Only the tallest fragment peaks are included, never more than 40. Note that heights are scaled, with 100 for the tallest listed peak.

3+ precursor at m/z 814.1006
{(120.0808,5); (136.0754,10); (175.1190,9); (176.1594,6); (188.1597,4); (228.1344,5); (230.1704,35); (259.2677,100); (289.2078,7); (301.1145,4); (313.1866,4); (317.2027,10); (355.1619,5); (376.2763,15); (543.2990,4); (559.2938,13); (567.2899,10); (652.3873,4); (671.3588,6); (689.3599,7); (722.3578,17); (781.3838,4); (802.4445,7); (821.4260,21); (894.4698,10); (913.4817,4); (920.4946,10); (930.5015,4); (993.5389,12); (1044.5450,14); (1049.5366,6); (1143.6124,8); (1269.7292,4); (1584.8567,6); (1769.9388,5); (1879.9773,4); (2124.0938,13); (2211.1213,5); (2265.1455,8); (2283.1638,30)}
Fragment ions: imm(F) = 120.0808; whole tag = 230.1704; a1 = 289.2078; b1 = 317.2027; internal PEQ = 355.1619; y1 = 376.2763; b3 = 543.2990; y3 = 652.3873; b4 = 671.3588; b10-H2O²⁺ = 821.4260; b6 = 913.4817; y6 = 1269.7292; y10 = 1769.9388; y11-H2O = 1879.9773; y13 = 2124.0938
Putative peptide: [TMT6plex]-SPEQIEEEMK[TMT6plex]EFEK[TMT6plex] [high]
Modifications: a TMT 6/10/11-plex tag on the N-terminus, a TMT 6/10/11-plex tag on K10 and a TMT 6/10/11-plex tag on K14
Chemical formula: C99[13C]12H177N20[15N]3O35S
Mass error: -0.5 ppm
Bond coverage: 7 of 13
Protein: Carboxylesterase (est, O32232)
Order not shown by the fragments: P2-E3, I5-E6, M9-E11, F12-E13

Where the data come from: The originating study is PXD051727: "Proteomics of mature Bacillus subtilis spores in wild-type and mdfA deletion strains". Sample from Bacillus subtilis PY79. The enzyme used for digestion was trypsin. Data acquired on Orbitrap Fusion.